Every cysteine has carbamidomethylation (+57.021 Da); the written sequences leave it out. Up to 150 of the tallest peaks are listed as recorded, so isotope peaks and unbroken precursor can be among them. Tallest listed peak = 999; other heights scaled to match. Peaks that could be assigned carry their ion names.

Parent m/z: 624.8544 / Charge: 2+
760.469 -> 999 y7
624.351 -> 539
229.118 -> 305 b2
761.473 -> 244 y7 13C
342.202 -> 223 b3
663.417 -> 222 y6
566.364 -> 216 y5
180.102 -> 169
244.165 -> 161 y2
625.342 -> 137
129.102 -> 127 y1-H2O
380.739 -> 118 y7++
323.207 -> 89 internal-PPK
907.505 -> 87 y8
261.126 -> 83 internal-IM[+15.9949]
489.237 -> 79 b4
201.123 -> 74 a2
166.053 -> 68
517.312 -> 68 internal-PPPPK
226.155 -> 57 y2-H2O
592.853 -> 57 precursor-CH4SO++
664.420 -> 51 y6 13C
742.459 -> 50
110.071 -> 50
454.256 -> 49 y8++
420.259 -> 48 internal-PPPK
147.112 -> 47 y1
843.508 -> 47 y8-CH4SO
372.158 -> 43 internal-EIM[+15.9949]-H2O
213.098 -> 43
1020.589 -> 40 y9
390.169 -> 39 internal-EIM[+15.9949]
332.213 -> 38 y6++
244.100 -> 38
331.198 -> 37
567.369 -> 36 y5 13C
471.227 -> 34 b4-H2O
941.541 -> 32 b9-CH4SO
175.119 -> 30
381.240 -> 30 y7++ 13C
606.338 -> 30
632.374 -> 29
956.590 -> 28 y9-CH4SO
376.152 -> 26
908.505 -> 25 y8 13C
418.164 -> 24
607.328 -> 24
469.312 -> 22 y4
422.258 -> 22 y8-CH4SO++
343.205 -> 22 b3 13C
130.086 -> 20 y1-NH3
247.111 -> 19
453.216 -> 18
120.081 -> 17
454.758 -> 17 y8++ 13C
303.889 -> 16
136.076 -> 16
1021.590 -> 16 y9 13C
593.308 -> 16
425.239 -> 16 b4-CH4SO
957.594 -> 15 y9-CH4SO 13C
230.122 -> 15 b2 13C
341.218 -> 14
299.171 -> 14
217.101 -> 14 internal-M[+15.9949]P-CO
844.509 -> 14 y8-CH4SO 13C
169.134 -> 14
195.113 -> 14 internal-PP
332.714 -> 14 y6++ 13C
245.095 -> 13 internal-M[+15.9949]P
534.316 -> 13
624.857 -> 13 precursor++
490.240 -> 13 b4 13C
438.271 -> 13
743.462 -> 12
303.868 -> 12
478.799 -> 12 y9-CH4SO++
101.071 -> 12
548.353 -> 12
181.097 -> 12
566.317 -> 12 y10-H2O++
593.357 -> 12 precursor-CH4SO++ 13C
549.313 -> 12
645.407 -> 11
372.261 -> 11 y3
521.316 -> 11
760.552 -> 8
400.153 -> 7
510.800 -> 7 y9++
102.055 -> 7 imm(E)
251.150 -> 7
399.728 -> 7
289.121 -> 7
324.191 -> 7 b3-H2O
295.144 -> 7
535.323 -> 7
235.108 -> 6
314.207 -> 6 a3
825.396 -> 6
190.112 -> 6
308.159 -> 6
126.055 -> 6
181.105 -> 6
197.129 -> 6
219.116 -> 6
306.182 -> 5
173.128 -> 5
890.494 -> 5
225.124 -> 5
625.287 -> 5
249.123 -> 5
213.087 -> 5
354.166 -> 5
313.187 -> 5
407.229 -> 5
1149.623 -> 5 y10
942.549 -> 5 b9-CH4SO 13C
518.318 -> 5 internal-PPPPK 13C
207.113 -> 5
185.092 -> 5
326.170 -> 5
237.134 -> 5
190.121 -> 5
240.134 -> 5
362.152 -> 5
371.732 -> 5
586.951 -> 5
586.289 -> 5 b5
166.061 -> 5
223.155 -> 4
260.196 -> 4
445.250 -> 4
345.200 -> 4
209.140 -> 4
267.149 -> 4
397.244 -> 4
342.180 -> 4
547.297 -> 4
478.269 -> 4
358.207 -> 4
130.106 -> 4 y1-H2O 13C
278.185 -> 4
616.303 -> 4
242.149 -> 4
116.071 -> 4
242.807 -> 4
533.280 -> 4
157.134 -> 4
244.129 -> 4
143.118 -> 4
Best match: VEIM[+15.9949]PPPPKPK, probability 99%
Modifications: oxidation on M4
Molecular formula: C58H97N13O15S
Calculated monoisotopic mass: 1247.6948 Da
Error: -0.4 ppm
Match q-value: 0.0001
From protein: Lipoamide acyltransferase component of branched-chain alpha-keto acid dehydrogenase complex, mitochondrial (DBT, P11182)
Protein's organism: Homo sapiens
Neutral mass: 1247.694 Da

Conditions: Taxon: Homo sapiens. Conditions of this sample: material: right atrium biopsy; clinical group: mitral valve regurgitation; fraction: 2. The protease used was trypsin. Spectra from Q Exactive, fragmentation method HCD.